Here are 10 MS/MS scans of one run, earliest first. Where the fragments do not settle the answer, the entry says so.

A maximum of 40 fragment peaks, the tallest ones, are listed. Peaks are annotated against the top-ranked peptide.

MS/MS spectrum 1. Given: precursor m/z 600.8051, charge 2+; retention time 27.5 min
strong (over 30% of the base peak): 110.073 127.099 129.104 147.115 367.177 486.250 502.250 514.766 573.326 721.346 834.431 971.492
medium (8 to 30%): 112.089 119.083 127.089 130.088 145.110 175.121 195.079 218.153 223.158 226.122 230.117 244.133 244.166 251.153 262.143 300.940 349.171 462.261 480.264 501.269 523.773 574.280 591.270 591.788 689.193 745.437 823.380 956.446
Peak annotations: 486.25 y9^2+; 129.10 y1-H2O; 721.35 y7; 367.18 b3; 971.49 y9; 834.43 y8; 110.07 imm H; 147.12 y1; 251.15 internal-HL; 230.12 b2; 130.09 y1-NH3; 462.26 y4; 223.16 internal-HL-CO; 244.13 y2-H2O; 480.26 b4; 262.14 y2
Hits: {"TQHLGSDLSDK": "99%"}
Explained intensity: 52%; Cleavages seen: 6 of 10; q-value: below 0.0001; Precursor neutral mass: 1199.596 Da

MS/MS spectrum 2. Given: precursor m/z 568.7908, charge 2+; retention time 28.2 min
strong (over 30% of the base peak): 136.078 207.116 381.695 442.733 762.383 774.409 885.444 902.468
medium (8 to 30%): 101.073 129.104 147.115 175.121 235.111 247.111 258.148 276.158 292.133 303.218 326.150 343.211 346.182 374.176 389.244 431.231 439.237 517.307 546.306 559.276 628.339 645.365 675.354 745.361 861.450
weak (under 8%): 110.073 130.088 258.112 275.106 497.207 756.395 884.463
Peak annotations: 207.12 a2; 136.08 imm Y; 902.47 y7; 774.41 y6; 885.44 y7-NH3; 442.73 y7-H2O^2+; 101.07 imm Q; 235.11 b2; 147.12 y1; 645.37 y5; 389.24 y3; 276.16 y2; 517.31 y4; 129.10 y1-H2O; 258.15 y2-H2O; 628.34 y5-NH3; 292.13 internal-YQ; 130.09 y1-NH3; 884.46 y7-H2O; 756.40 y6-H2O; 258.11 internal-QE
Hits: {"AYQEQQLEK": "99%"}
Explained intensity: 60%; Cleavages seen: 7 of 8; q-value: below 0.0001; Precursor neutral mass: 1135.567 Da

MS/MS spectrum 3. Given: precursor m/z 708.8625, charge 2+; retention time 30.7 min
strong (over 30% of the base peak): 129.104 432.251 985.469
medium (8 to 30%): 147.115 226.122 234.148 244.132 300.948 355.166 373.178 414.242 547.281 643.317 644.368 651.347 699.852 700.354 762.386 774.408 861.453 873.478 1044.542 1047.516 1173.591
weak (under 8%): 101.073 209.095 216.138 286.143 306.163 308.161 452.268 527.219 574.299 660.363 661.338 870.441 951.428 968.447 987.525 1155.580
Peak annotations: 432.25 y4; 985.47 b9; 129.10 y1-H2O; 1173.59 y11; 1044.54 y10; 774.41 y7; 234.15 y2; 226.12 b2-H2O; 700.35 p-NH3^2+; 244.13 b2; 547.28 y5; 373.18 b3; 699.85 p-H2O^2+; 414.24 y4-H2O; 355.17 b3-H2O; 651.35 y12^2+; 643.32 b6; 147.12 y1; 873.48 y8; 870.44 b8; 286.14 internal-PTS; 968.45 b9-NH3; 660.36 y6; 216.14 a2; 987.53 y9; 527.22 b5-NH3; 1155.58 y11-H2O
Hits: {"DKEGNVNLDPTSK": "99%"}
Explained intensity: 82%; Cleavages seen: 11 of 12; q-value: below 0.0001; Protein: COG2740: Predicted nucleic-acid-binding protein implicated in transcription termination (C122C_0314, A0A9Q3SWR9); Species: Leuconostoc gasicomitatum; Precursor neutral mass: 1415.710 Da
Likely co-fragmented peptide: ELQNAVTSPGGSTR (2+), giving 574.30 y6; 661.34 y7; 762.39 y8; 861.45 y9

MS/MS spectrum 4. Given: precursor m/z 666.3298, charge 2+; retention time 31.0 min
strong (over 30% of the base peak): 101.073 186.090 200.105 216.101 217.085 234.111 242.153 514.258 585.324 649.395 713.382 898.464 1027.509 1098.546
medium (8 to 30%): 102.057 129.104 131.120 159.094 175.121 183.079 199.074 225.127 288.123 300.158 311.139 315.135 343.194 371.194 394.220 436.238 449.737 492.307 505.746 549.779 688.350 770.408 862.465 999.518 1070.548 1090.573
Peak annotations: 713.38 b5; 1098.55 b9; 1027.51 b8; 216.10 y2-H2O; 898.46 b7; 217.09 y2-NH3; 514.26 b8^2+; 200.11 internal-AQ; 234.11 y2; 101.07 imm Q; 186.09 internal-QG; 585.32 b4; 242.15 internal-IQ; 1070.55 a9; 770.41 b6; 449.74 b7^2+; 343.19 b2; 159.09 imm W; 549.78 b9^2+; 999.52 a8; 505.75 b8-NH3^2+; 315.14 internal-GQE; 288.12 y3-NH3; 102.06 imm E
Hits: {"WREIQGQEAQS": "99%"}
Explained intensity: 77%; Cleavages seen: 7 of 10; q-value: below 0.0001; Precursor neutral mass: 1330.645 Da

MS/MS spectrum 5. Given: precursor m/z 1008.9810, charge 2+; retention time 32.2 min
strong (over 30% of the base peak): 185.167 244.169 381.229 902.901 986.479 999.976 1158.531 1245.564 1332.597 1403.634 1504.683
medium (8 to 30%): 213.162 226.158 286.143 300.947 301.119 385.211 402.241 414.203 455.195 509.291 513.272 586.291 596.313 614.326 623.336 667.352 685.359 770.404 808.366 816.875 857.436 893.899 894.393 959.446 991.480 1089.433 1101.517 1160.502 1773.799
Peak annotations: 1332.60 y12; 244.17 y2; 1403.63 y13; 1245.56 y11; 1158.53 y10; 902.90 y17^2+; 1504.68 y14; 999.98 p-H2O^2+; 185.17 a2; 381.23 y3; 986.48 y8; 857.44 y7; 213.16 b2; 623.34 y5; 385.21 b4; 959.45 y18^2+; 513.27 b5; 667.35 b7-H2O; 685.36 b7; 808.37 y15-NH3^2+; 596.31 b6-H2O; 816.88 y15^2+; 414.20 internal-LGDQ; 894.39 y17-NH3^2+; 301.12 internal-GDQ; 614.33 b6; 1773.80 b17; 770.40 y6; 286.14 internal-LGD; 1101.52 y9; 226.16 y2-H2O; 509.29 y4; 893.90 y17-H2O^2+
Hits: {"VLGDQTASSGDESFNQHPK": "99%"}
Explained intensity: 92%; Cleavages seen: 16 of 18; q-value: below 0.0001; Precursor neutral mass: 2015.947 Da

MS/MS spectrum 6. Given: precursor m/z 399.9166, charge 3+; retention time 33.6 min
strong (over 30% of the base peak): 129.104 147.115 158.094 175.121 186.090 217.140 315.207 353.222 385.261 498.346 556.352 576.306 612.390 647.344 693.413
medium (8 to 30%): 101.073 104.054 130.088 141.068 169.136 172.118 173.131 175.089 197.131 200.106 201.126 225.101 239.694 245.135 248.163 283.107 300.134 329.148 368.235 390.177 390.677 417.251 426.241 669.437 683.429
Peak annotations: 129.10 y1-H2O; 576.31 y6; 647.34 y7; 147.12 y1; 248.16 y2; 130.09 y1-NH3; 417.25 b9-H2O^2+
Hits: {"IKPVIAGGDVTK": "90%"}
Explained intensity: 15%; Cleavages seen: 4 of 11; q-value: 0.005; Precursor neutral mass: 1196.728 Da

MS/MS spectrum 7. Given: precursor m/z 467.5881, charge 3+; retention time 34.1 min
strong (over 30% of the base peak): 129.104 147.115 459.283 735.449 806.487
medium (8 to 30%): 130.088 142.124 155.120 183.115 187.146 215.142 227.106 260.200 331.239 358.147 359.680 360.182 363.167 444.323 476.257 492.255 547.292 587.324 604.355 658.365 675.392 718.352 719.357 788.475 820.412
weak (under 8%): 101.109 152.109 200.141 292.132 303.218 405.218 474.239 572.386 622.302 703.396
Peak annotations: 152.11 y2^2+; 303.22 y2; 703.40 y5; 101.11 imm K
Hits: {"LDNQQVWVDKR": "60%"}
Precursor neutral mass: 1399.742 Da

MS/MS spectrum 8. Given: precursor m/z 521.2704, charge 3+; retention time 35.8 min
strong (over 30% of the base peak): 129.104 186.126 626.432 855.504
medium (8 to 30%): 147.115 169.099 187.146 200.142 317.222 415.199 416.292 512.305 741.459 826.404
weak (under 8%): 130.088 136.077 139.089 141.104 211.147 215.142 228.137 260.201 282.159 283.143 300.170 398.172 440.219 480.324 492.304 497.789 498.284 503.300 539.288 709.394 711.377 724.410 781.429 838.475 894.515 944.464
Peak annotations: 200.14 a2; 136.08 imm Y; 944.46 y9; 228.14 b2
Hits: {"NLGAYVATTASHSNR": "60%"}
Precursor neutral mass: 1560.789 Da

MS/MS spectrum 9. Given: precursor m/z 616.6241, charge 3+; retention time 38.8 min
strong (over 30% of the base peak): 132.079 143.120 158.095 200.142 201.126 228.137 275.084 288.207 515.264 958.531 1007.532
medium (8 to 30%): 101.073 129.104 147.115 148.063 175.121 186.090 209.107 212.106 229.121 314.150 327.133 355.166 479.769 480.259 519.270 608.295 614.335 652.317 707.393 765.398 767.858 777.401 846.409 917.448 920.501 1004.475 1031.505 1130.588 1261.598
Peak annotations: 288.21 y2; 158.10 a2; 175.12 y1; 101.07 imm Q; 314.15 b3; 186.09 b2; 767.86 y13^2+; 1031.51 y8
Hits: {"NAQAM(+15.99)ADVFNHTEDIR": "90%"}
Explained intensity: 23%; Cleavages seen: 5 of 15; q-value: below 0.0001; Protein: Serine hydroxymethyltransferase (glyA, A0ABM9V107); Species: Leuconostoc gasicomitatum; Precursor neutral mass: 1846.850 Da

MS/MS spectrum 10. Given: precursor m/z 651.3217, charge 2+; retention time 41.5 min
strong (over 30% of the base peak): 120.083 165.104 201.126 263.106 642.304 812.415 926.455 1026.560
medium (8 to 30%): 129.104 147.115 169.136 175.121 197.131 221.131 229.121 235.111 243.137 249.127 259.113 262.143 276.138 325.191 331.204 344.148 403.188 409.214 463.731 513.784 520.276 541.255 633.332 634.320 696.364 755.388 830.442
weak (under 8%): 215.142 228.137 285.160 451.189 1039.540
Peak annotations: 120.08 imm F; 642.30 y5; 263.11 b2; 812.42 y7; 926.46 y8; 201.13 internal-DI-CO; 175.12 y1; 235.11 a2; 520.28 y9^2+; 463.73 y8^2+; 541.26 y4; 229.12 internal-DI; 197.13 internal-IT-H2O; 755.39 y6; 215.14 internal-IT; 285.16 internal-ING; 1039.54 y9; 228.14 internal-IN
Hits: {"FDINGITNHDR": "99%"}
Explained intensity: 56%; Cleavages seen: 7 of 10; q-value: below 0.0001; Protein: Replication-associated protein (C122C_0155, A0ABM9V4Y4); Species: Leuconostoc gasicomitatum; Precursor neutral mass: 1300.629 Da

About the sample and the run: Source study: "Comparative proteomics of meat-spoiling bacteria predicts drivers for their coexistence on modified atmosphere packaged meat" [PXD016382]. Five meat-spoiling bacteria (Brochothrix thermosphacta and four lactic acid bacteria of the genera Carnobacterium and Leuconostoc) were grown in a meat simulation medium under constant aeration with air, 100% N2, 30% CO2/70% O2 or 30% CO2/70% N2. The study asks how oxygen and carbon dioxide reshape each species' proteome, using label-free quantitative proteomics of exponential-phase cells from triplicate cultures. Recorded for this sample: material: bacterial cells; medium: meat simulation medium; time: exponential growth phase. The protease here was trypsin. The fragmentation method was HCD, and the measurements were made on Q Exactive HF-X.